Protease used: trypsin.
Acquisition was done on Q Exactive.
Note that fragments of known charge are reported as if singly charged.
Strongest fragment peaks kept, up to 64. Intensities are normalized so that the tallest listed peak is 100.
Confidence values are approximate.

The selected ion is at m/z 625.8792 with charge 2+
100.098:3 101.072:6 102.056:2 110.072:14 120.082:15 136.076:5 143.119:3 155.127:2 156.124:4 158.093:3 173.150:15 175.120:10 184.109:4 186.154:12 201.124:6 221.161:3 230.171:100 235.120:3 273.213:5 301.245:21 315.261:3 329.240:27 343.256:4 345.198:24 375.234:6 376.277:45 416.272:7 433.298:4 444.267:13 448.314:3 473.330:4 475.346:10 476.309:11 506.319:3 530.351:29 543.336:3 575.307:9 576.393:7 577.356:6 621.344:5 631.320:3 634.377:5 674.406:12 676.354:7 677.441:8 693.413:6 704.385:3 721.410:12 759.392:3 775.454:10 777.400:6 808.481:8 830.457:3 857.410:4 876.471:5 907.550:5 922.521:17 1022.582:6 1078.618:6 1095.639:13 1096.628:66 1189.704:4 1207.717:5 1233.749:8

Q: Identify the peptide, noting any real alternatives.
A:
1. [TMT6plex]-VFTGSPGK[TMT6plex] (secure)

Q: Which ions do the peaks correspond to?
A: {"cleaved tag": 230.171, "y1": 376.277, "y3": 530.351, "b1": 329.240, "a1": 301.245, "y7": 922.521, "F immonium": 120.082, "b5": 721.410, "y5": 674.406, "b2": 476.309, "y6": 775.454, "y2-NH3": 416.272, "a5": 693.413, "b3": 577.356, "b4": 634.377, "y2": 433.298, "a2": 448.314}

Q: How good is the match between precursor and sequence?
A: The m/z should be 625.8791 in theory, so the error is +0.2 ppm.

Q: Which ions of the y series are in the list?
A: y1, y2, y3, y5, y6 and y7.